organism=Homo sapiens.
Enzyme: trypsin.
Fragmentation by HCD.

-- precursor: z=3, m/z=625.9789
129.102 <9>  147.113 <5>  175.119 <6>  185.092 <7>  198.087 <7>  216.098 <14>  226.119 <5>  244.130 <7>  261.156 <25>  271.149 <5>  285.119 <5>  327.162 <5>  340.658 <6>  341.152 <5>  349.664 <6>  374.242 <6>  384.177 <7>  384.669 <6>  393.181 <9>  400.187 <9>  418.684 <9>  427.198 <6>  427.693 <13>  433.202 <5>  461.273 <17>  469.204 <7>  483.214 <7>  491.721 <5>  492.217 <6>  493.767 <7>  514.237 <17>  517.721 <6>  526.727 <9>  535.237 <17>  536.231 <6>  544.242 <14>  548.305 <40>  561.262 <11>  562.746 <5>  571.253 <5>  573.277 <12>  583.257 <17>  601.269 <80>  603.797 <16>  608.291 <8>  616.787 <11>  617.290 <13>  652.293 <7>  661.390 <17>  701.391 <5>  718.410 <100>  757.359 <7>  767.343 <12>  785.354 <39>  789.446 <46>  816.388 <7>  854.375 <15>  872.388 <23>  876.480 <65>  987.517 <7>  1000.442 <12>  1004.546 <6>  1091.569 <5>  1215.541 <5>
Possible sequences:
1. NRENSPSSQSAGLSSINK [0.99]
Formula: C74H126N26O31; Mass error: +3.5 ppm; Explained intensity: 82%; Organism: Homo sapiens; Measured neutral mass: 1874.915 Da
Explained peaks: 129.102 (y(1)-H2O) | 147.113 (y(1)) | 185.092 (internal SP) | 198.087 (internal SQ-H2O) | 216.098 (internal SQ) | 244.130 (y(2)-NH3) | 261.156 (y(2)) | 271.149 (b(2)) | 340.658 (b(6)-H2O^2) | 341.152 (b(6)-NH3^2) | 349.664 (b(6)^2) | 374.242 (y(3)) | 384.177 (b(7)-H2O^2) | 384.669 (b(7)-NH3^2) | 393.181 (b(7)^2) | 427.693 (b(8)-H2O^2) | 461.273 (y(4)) | 491.721 (b(9)-H2O^2) | 492.217 (b(9)-NH3^2) | 493.767 (y(10)-H2O^2) | 514.237 (b(4)) | 535.237 (b(10)-H2O^2) | 544.242 (b(10)^2) | 548.305 (y(5)) | 571.253 (b(11)-NH3^2) | 573.277 (a(5)) | 583.257 (b(5)-H2O) | 601.269 (b(5)) | 661.390 (y(6)) | 718.410 (y(7)) | 757.359 (a(7)) | 767.343 (b(7)-H2O) | 785.354 (b(7)) | 789.446 (y(8)) | 854.375 (b(8)-H2O) | 872.388 (b(8)) | 876.480 (y(9)) | 987.517 (y(10)-NH3) | 1000.442 (b(9)) | 1004.546 (y(10)) | 1091.569 (y(11)) | 1215.541 (b(12))